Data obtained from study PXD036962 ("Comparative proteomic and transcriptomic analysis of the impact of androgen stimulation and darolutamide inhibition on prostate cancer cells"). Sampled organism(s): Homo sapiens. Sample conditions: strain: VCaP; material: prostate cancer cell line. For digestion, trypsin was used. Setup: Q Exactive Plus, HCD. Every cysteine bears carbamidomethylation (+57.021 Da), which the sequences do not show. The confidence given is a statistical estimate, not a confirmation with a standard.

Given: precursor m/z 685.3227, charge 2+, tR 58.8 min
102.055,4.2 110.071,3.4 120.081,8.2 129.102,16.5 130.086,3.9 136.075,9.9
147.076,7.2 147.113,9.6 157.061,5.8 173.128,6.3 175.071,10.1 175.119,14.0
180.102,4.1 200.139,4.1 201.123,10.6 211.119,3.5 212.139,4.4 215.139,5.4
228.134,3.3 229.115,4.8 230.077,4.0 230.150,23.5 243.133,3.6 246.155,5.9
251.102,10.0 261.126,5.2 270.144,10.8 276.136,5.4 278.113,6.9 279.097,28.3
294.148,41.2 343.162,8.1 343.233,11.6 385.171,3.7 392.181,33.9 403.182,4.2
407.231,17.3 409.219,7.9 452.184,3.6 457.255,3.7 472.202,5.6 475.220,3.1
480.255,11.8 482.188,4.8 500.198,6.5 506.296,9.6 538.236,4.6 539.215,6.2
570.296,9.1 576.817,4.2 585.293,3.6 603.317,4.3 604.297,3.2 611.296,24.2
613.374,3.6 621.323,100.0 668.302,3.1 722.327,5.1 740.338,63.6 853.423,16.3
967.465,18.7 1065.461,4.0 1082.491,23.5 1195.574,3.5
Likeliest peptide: SSLDNIEMAYAR (99%)
Modified residues: none; Formula: C57H92N16O21S; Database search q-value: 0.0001; Protein's organism: Homo sapiens; Measured neutral mass: 1368.631 Da; Order not fixed by the main ion series: none
Fragment matches: 102.06 = imm. E, 136.08 = imm. Y, 147.08 = a2, 157.06 = b2-H2O, 175.07 = b2, 175.12 = y1, 246.16 = y2, 270.14 = b3-H2O, 343.16 = int. LDN, 385.17 = b4-H2O, 403.18 = b4, 409.22 = y3, 472.20 = int. DNIE, 480.26 = y4, 500.20 = b5-NH3, 611.30 = y5, 722.33 = y6-H2O, 740.34 = y6, 853.42 = y7, 967.47 = y8, 1065.46 = y9-NH3, 1082.49 = y9, 1195.57 = y10